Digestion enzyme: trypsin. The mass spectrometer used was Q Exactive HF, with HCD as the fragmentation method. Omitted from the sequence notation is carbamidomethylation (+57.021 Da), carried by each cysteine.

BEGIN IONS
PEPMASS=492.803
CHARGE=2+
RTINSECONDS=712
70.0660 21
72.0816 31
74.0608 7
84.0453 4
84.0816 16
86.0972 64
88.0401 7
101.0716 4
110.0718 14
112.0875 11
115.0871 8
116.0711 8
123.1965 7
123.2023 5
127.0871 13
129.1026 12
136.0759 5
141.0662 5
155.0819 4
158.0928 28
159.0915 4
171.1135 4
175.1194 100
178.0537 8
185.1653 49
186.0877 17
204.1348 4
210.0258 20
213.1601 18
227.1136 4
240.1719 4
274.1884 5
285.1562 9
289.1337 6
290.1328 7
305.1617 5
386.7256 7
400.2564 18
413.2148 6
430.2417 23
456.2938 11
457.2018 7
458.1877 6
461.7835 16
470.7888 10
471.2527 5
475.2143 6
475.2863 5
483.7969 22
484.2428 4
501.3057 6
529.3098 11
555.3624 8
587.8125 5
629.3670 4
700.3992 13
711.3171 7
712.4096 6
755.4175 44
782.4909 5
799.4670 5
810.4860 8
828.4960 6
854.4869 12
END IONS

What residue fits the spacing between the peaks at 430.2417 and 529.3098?
The residue mass of valine (V) is 99.0684, which matches the gap of 99.0681.

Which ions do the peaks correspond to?
175.12 (y1), 430.24 (y4), 529.31 (y5), 386.73 (y7^2+), 213.16 (b2), 456.29 (b4), 555.36 (b5), 810.49 (b8), 158.09 (y1-NH3), 413.21 (y4-NH3), 755.42 (y7-NH3), 854.49 (y8-NH3), 185.17 (a2), 782.49 (a8), 483.80 (precursor-H2O^2+), 127.09 (int PG-CO), 155.08 (int PG), 70.07 (imm. P), 72.08 (imm. V), 74.06 (imm. T), 86.10 (imm. L/I), 112.09 (imm. R-NH3)

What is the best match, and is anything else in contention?
IVSRVPGTR
Probability: 0.95

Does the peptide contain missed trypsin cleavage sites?
Cleavage was missed after R4, for a total of 1.

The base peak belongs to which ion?
m/z 175.1194 represents y1, namely the last residue (R), charge 1+.

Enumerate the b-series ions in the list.
b2, b4, b5 and b8.

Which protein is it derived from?
Glucose-6-phosphate 1-dehydrogenase (zwf, A0A0S4KSH0), residues 416 to 424.